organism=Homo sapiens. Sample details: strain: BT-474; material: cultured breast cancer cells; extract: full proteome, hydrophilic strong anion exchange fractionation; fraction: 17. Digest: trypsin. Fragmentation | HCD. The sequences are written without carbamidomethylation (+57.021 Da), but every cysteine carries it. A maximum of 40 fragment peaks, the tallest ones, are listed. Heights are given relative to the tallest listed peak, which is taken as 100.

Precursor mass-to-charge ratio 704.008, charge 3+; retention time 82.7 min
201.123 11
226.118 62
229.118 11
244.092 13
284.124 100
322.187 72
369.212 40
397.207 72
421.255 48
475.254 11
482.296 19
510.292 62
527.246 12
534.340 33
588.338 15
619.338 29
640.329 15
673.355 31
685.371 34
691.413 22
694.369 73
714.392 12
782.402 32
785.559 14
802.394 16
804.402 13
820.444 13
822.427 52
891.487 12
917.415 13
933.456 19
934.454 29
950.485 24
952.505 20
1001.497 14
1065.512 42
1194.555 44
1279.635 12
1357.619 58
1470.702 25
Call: [Carbamyl]-SLPADILYEDQQCLVFR
ID confidence: almost certain, 99%
Next best: none found
Formula: C93H144N24O30S
Theoretical neutral mass: 2109.0201 Da
Fragment assignments: 284.124 (PAD internal) | 694.369 (y5) | 322.187 (y2) | 397.207 (LPAD internal) | 510.292 (PADIL internal) | 226.118 (b2-H2O) | 1357.619 (y10) | 822.427 (y6) | 421.255 (y3) | 1194.555 (y9) | 1065.512 (y8) | 534.340 (y4) | 673.355 (PADILY internal) | 1470.702 (y11) | 950.485 (y7) | 933.456 (y7-NH3) | 640.329 (b6) | 244.092 (DQ internal) | 527.246 (b5) | 229.118 (DI internal) | 201.123 (DI-CO internal)